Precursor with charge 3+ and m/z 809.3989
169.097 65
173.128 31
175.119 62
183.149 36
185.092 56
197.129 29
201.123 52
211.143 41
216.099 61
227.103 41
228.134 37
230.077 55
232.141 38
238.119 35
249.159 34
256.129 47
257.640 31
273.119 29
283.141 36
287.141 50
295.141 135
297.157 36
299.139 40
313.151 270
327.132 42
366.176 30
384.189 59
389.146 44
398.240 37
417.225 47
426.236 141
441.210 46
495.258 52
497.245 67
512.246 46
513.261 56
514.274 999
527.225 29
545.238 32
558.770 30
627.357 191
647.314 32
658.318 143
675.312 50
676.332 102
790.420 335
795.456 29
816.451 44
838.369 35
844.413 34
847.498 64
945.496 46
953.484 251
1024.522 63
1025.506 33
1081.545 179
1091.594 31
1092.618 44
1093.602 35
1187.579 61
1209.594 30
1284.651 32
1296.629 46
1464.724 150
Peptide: (+42.01)-MIPSQISYPASQGAYYIPGQGR - 99%
Modified residues: acetylation on the N-terminus
Molecular formula: C109H164N28O33S
Monoisotopic mass: 2425.1736 Da
Error: +0.5 ppm
Intensity explained: 76%
Backbone bonds with an ion: 13 of 21
Source protein: Eukaryotic translation initiation factor 4 gamma 1 (EIF4G1, Q04637)
Location: 89-110
Taxon: Homo sapiens
Neutral mass: 2425.175 Da
Residues whose order the peaks leave open: M1-I2, P3-Y8, P9-A10, G19-Q20
Labelled peaks:
y1 +R 175.119
y2 +G 232.141
y4 +GQ 417.225
y5 +P 514.274
y5(2+) 257.640
y6 +I 627.357
y7 +Y 790.420
y8 +Y 953.484
y9 +A 1024.522
y10 +G 1081.545
y11 +Q 1209.594
y12 +S 1296.629
y14 +PA 1464.724
b2 +(+42.01)-MI 287.141
y5-NH3 497.245
int PA 169.097
int IS-CO 173.128
int IP-CO 183.149
int PS 185.092
int IS 201.123
int IP 211.143
int SQ 216.099
int PAS-H2O 238.119
int PAS 256.129
int SQG 273.119
int PGQ 283.141
int PSQ-H2O 295.141
int YY-CO 299.139
int PSQ 313.151
int YY 327.132
int PASQ 384.189
int IPSQ 426.236
int PASQG 441.210
int PASQGA 512.246
int PSQISY 676.332

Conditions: Sample organism: Homo sapiens. Sample conditions: material: cell line; strain: JHOS4. Fragment ions were generated by HCD.